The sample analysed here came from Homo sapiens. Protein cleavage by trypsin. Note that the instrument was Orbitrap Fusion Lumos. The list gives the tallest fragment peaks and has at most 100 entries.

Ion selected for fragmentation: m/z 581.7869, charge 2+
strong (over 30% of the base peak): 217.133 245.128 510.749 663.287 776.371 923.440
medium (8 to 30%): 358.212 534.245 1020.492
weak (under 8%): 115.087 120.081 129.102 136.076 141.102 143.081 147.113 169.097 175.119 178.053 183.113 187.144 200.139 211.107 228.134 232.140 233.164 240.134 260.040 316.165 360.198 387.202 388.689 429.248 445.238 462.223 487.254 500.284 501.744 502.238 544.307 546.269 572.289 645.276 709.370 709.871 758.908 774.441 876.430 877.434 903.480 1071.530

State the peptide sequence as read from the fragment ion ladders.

Precursor m/z 581.7869 at 2+ works out to 1161.559 Da neutral mass.

y ions in order from the C-terminus, measured from water plus a proton (19.018):
y1 175.119: +156.101 = R
y2 232.140: +57.021 = G
y3 360.198: +128.058 = Q
y 534.245: +174.047 = a mass that would fit S + S
y 663.287: +129.042 = E
y 776.371: +113.084 = L/I
y 923.440: +147.069 = F
y 1020.492: +97.052 = P
From the last y ion up to MH+: 142.07 = a mass that would fit A + A

b series from the N-terminal end, starting value H+ (1.007):
b2 143.081: +142.074 = a mass that would fit A + A
b3 240.134: +97.053 = P
b4 387.202: +147.068 = F
b5 500.284: +113.082 = L/I

Putting the steps together: <142.074>PFLE<174.047>QGR. This is not a full sequence. L is written for L/I.

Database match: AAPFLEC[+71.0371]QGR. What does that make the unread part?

AA accounts for the 142.074 gap (calc. 142.074).
C[+71.0371] accounts for the 174.047 gap (calc. 174.046).
Whole peptide: calculated 1161.560 Da, measured 1161.559.

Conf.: 90%
Ion assignments: 115.087 -> a2 | 120.081 -> imm. F | 141.102 -> int(AP-CO) | 143.081 -> b2 | 169.097 -> int(AP) | 175.119 -> y1 | 217.133 -> int(PF-CO) | 232.140 -> y2 | 240.134 -> b3 | 245.128 -> int(PF) | 316.165 -> int(APF) | 358.212 -> int(PFL) | 360.198 -> y3 | 387.202 -> b4 | 388.689 -> y6²⁺ | 429.248 -> int(APFL) | 462.223 -> y7²⁺ | 487.254 -> int(PFLE) | 500.284 -> b5 | 501.744 -> y8-H2O²⁺ | 502.238 -> y8-NH3²⁺ | 510.749 -> y8²⁺ | 534.245 -> y4 | 546.269 -> y9²⁺ | 645.276 -> y5-H2O | 663.287 -> y5 | 776.371 -> y6 | 923.440 -> y7 | 1020.492 -> y8